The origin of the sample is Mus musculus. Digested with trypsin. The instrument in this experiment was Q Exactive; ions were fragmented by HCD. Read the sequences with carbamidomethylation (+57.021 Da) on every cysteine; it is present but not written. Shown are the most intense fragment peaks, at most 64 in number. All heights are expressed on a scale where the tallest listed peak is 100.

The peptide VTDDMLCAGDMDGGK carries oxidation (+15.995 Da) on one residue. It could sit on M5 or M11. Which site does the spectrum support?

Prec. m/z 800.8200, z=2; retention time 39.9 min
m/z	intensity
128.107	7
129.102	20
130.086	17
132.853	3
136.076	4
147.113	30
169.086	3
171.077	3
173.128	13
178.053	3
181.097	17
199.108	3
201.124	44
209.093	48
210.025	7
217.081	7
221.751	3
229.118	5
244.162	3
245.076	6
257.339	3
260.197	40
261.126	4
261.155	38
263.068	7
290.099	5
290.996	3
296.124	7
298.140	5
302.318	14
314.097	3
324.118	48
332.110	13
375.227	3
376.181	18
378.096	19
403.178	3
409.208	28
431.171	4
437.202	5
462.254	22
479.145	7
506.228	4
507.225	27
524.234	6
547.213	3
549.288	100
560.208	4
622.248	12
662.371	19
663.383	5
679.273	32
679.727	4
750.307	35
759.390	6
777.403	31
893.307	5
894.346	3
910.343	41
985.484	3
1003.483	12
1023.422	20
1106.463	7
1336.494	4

Result: site M5, VTDDM(+15.99)LCAGDMDGGK. The assignment to M5 agrees with y7 at 679.273, y8 at 750.307 and y9 at 910.343, while the assignment to M11 does not.

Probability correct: 99%
Annotation: 147.113 y1; 261.155 y3; 376.181 y4; 507.225 y5; 622.248 y6; 679.273 y7; 750.307 y8; 910.343 y9; 1023.422 y10; 201.124 b2; 431.171 b4; 129.102 y1-H2O; 130.086 y1-NH3; 893.307 y9-NH3; 1106.463 y11-CH4SO; 298.140 b3-H2O; 560.208 b5-H2O; 173.128 a2; 314.097 int. TDD-H2O; 332.110 int. TDD; 378.096 int. DDM(+15.99); 479.145 int. TDDM(+15.99)